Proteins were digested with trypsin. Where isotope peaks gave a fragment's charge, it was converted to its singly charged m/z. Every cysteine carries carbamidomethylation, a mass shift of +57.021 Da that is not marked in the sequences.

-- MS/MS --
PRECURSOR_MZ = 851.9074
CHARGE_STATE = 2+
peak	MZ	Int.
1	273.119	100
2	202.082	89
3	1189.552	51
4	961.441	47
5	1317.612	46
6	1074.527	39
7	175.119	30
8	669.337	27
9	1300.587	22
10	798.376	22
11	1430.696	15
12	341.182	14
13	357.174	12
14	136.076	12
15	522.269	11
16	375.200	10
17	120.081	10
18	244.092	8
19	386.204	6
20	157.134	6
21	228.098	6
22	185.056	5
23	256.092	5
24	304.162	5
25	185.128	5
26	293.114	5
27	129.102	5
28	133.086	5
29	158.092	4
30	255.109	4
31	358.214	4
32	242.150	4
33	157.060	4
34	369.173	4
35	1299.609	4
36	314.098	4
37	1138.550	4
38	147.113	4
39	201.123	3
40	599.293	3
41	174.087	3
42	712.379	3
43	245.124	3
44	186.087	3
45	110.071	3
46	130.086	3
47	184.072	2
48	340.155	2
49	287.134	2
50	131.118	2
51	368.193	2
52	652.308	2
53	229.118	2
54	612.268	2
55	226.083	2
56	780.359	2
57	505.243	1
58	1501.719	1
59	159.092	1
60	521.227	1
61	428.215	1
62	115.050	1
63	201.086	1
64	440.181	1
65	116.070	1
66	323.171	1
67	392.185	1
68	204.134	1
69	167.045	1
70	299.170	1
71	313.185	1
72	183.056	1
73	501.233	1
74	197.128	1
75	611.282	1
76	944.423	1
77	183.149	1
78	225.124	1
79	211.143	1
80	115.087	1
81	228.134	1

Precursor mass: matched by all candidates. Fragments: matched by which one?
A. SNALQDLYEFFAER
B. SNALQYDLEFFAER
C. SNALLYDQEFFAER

Best fit: A
b and y ions matched to peaks: 15 for A, 13 for B and 13 for C.

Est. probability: 99%
Assignments:
120.081  imm. F
136.076  imm. Y
157.134  AL-CO internal
158.092  y1-NH3
174.087  a2
175.119  y1
184.072  b2-H2O
185.056  b2-NH3
185.128  AL internal
186.087  NA internal
201.086  AE internal
201.123  DL-CO internal
202.082  b2
229.118  DL internal
242.150  LQ internal
244.092  QD internal
245.124  a3
255.109  b3-H2O
256.092  b3-NH3
273.119  b3
287.134  y2-NH3
293.114  YE internal
299.170  NAL internal
304.162  y2
313.185  ALQ internal
357.174  LQD internal
368.193  b4-H2O
369.173  b4-NH3
375.200  y3
386.204  b4
392.185  DLY internal
428.215  ALQD internal
440.181  YEF internal
505.243  y4-NH3
521.227  DLYE internal
522.269  y4
611.282  b6-H2O
612.268  b6-NH3
652.308  y5-NH3
669.337  y5
798.376  y6
944.423  y7-NH3
961.441  y7
1074.527  y8
1189.552  y9
1299.609  y10-H2O
1300.587  y10-NH3
1317.612  y10
1430.696  y11
1501.719  y12